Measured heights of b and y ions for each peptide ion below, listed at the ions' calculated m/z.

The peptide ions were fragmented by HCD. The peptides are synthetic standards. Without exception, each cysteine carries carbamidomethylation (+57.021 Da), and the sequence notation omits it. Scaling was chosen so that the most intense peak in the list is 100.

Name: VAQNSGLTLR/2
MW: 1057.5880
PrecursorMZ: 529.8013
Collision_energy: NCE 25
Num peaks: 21
171.1128 39 b2
175.1190 9 y1
288.2030 9 y2
299.1714 29 b3
323.6978 3 y6(2+)
380.7192 1 y7(2+)
389.2507 33 y3
413.2143 10 b4
444.7485 83 y8(2+)
480.2671 36 y9(2+)
500.2463 8 b5
502.3347 10 y4
557.2678 1 b6
559.3562 44 y5
646.3882 47 y6
670.3519 2 b7
760.4312 100 y7
771.3995 1 b8
884.4836 1 b9
888.4897 45 y8
959.5269 19 y9

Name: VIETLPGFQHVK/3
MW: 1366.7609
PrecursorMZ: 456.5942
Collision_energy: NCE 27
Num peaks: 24
147.1128 5 y1
213.1598 24 b2
246.1812 3 y2
256.1530 1 y4(2+)
329.6872 1 y5(2+)
342.2024 2 b3
358.1979 1 y6(2+)
383.2401 5 y3
406.7243 100 y7(2+)
443.2500 4 b4
463.2664 14 y8(2+)
511.2987 4 y4
513.7902 2 y9(2+)
556.3341 1 b5
578.3115 13 y10(2+)
634.8535 3 y11(2+)
658.3671 4 y5
710.4083 1 b7
715.3886 12 y6
812.4413 80 y7
925.5254 4 y8
1026.5731 3 y9
1122.5942 1 b10
1155.6157 1 y10

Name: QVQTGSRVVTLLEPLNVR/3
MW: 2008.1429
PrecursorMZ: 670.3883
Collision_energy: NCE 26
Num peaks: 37
175.1190 3 y1
228.1343 19 b2
274.1874 2 y2
299.6872 22 y5(2+)
356.1928 4 b3
364.2085 2 y6(2+)
379.2012 1 b7(2+)
388.2303 3 y3
420.7505 1 y7(2+)
428.7354 4 b8(2+)
477.2926 1 y8(2+)
478.2696 6 b9(2+)
501.3144 3 y4
527.8164 1 y9(2+)
528.7935 11 b10(2+)
585.3355 10 b11(2+)
598.3671 100 y5
601.2940 1 b6
641.8775 6 b12(2+)
704.9354 1 y12(2+)
706.3988 4 b13(2+)
727.4097 52 y6
748.4514 3 y13(2+)
757.3951 1 b7
776.9621 18 y14(2+)
827.4860 34 y15(2+)
840.4938 31 y7
856.4636 2 b8
891.5153 83 y16(2+)
941.0494 4 y17(2+)
953.5778 8 y8
955.5320 5 b9
1054.6255 14 y9
1056.5796 4 b10
1169.6637 5 b11
1282.7478 2 b12
1411.7904 3 b13

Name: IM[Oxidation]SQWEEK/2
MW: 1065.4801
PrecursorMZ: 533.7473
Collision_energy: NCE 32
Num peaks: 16
147.1128 13 y1
261.1267 32 b2
276.1554 22 y2
348.1588 3 b3
360.1716 1 y5(2+)
403.6876 1 y6(2+)
405.1980 12 y3
476.2173 3 b4
477.2053 9 y7(2+)
591.2773 28 y4
662.2966 2 b5
719.3359 7 y5
791.3392 1 b6
806.3679 100 y6
920.3818 1 b7
953.4033 37 y7

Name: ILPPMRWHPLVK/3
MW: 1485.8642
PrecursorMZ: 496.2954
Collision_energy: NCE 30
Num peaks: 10
147.1128 8 y1
227.1754 11 b2
246.1812 6 y2
456.3181 12 y4
533.8026 1 y8(2+)
564.8104 1 b9(2+)
582.3290 26 y9(2+)
630.8553 100 y10(2+)
687.3973 4 y11(2+)
1163.6506 2 y9

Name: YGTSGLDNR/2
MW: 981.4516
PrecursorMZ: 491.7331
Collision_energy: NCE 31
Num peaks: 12
175.1190 18 y1
221.0921 55 b2
289.1619 71 y2
322.1397 17 b3
331.1668 9 y6(2+)
381.6907 6 y7(2+)
404.1888 22 y3
517.2729 21 y4
574.2944 89 y5
661.3264 100 y6
762.3741 48 y7
819.3955 72 y8

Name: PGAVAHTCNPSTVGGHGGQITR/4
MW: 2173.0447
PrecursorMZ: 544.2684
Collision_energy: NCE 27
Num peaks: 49
155.0815 14 b2
175.1190 5 y1
226.1186 9 b3
267.1452 17 b6(2+)
276.1666 1 y2
317.6690 12 b7(2+)
325.1870 5 b4
384.7092 19 y7(2+)
389.2507 2 y3
396.2242 7 b5
397.6843 11 b8(2+)
413.2199 6 y8(2+)
422.8898 22 y13(3+)
441.7307 19 y9(2+)
454.7058 27 b9(2+)
460.9041 1 y14(3+)
491.2649 12 y10(2+)
503.2322 5 b10(2+)
514.2477 4 y15(3+)
515.2405 19 b16(3+)
533.2831 23 b6
534.2477 13 b17(3+)
541.7887 28 y11(2+)
546.7482 6 b11(2+)
547.9302 21 y16(3+)
553.2548 3 b18(3+)
574.3307 8 y5
585.3047 16 y12(2+)
593.6166 8 y17(3+)
595.9410 3 b19(3+)
597.2720 4 b12(2+)
617.2956 17 y18(3+)
631.3522 32 y6
633.8311 58 y13(2+)
634.3307 39 b7
650.3184 13 y19(3+)
673.9974 33 y20(3+)
675.3170 4 b14(2+)
690.8525 22 y14(2+)
693.0046 100 y21(3+)
703.8277 3 b15(2+)
768.4111 2 y7
770.8679 12 y15(2+)
821.3917 11 y16(2+)
825.4326 2 y8
882.4540 11 y9
889.9212 2 y17(2+)
908.4043 7 b9
981.5225 3 y10

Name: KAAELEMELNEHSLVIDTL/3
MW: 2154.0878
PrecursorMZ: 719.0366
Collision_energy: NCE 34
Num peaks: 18
132.1019 100 y1
200.1394 20 b2
233.1496 56 y2
271.1765 9 b3
348.1765 6 y3
400.2191 14 b4
513.3031 18 b5
642.3457 16 b6
698.3323 25 b12(2+)
741.8483 81 b13(2+)
773.3862 10 b7
798.3903 45 b14(2+)
847.9246 43 b15(2+)
902.4288 15 b8
904.4666 28 b16(2+)
961.9800 15 b17(2+)
1015.5129 10 b9
1258.5984 9 b11

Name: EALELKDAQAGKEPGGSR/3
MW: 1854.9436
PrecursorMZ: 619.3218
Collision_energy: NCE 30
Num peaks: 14
175.1190 22 y1
201.0870 35 b2
314.1711 23 b3
473.2467 100 y5
529.2729 13 y11(2+)
586.7864 42 y12(2+)
602.2892 33 y6
650.8339 36 y13(2+)
692.3594 21 b13(2+)
707.3759 47 y14(2+)
771.8972 45 y15(2+)
787.4057 26 y8
828.4392 40 y16(2+)
870.4567 17 b8

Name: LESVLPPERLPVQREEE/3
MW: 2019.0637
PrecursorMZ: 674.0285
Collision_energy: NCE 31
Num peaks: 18
148.0604 1 y1
243.1339 15 b2
330.1660 6 b3
429.2344 4 b4
542.3184 1 b5
562.2467 1 y4
578.3094 3 y9(2+)
642.8307 1 y10(2+)
690.3053 1 y5
691.3572 6 y11(2+)
739.8835 100 y12(2+)
796.4255 28 y13(2+)
845.9598 8 y14(2+)
886.4265 1 y7
889.4758 50 y15(2+)
953.9971 7 y16(2+)
999.5106 1 y8
1134.6517 1 b10

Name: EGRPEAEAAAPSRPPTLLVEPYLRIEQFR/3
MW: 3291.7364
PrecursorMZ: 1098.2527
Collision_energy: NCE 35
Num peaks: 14
175.1190 26 y1
322.1874 9 y2
343.1725 100 b3
450.2459 29 y3
569.2678 29 b5
611.3406 47 y9(2+)
661.8260 74 b13(2+)
769.3475 25 b7
982.4589 31 b10
986.0568 42 y16(2+)
1036.5422 78 b20(2+)
1221.6738 24 y9
1262.7053 14 y22(2+)
1362.7452 16 y24(2+)

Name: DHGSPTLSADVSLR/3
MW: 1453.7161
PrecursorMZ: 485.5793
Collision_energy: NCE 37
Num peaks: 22
175.1190 36 y1
247.6033 1 b5(2+)
253.0931 63 b2
288.2030 9 y2
298.1272 2 b6(2+)
310.1146 34 b3
354.6692 1 b7(2+)
375.2350 51 y3
397.1466 86 b4
474.3035 100 y4
494.1994 6 b5
573.3117 1 y11(2+)
589.3304 100 y5
595.2471 42 b6
660.3675 47 y6
708.3311 11 b7
747.3995 78 y7
795.3632 3 b8
860.4836 8 y8
866.4003 1 b9
961.5313 1 y9
981.4272 2 b10

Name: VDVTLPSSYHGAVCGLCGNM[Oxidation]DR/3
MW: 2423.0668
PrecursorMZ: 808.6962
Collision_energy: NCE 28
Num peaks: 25
175.1190 5 y1
215.1026 15 b2
314.1711 7 b3
384.6418 1 y6(2+)
415.2187 7 b4
441.1838 1 y7(2+)
528.3028 4 b5
608.2457 4 y5
731.8029 8 y13(2+)
768.2763 5 y6
813.3345 2 y14(2+)
856.8505 4 y15(2+)
881.3604 1 y7
900.3665 6 y16(2+)
938.3818 5 y8
948.8929 100 y17(2+)
1005.4349 13 y18(2+)
1055.9587 14 y19(2+)
1098.4125 9 y9
1105.4930 5 y20(2+)
1163.0065 5 y21(2+)
1197.4810 4 y10
1268.5181 2 y11
1325.5396 10 y12
1462.5984 3 y13

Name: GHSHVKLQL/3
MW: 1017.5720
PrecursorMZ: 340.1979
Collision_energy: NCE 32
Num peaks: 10
132.1019 64 y1
195.0876 100 b2
210.0929 22 b4(2+)
259.6271 5 b5(2+)
282.1197 33 b3
323.6746 16 b6(2+)
380.2166 11 b7(2+)
419.1786 93 b4
501.3395 6 y4
518.2470 95 b5